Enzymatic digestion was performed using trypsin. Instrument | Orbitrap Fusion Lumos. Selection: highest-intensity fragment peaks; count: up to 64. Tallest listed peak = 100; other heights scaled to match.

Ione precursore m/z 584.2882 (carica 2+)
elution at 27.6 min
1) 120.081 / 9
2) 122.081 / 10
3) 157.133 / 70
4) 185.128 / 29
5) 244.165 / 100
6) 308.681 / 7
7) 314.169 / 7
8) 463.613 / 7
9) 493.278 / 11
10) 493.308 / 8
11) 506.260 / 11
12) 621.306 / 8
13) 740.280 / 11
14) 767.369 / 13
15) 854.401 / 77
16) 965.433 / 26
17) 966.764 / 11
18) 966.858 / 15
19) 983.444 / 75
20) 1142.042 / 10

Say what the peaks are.
244.17 [y2]; 506.26 [y4]; 767.37 [y6]; 854.40 [y7]; 983.44 [y8]; 185.13 [b2]; 314.17 [b3]; 965.43 [y8-18]; 157.13 [a2]; 120.08 [Imm-F]

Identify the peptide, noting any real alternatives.
ALESFNFDPK 99%

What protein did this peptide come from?
Phosphoglucomutase (SS50377_10853, V6M686), residues 260 to 269.

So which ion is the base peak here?
Assignment for m/z 244.165: y2, i.e. the last 2 residues (PK), charge 1+.

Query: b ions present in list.
b2 and b3.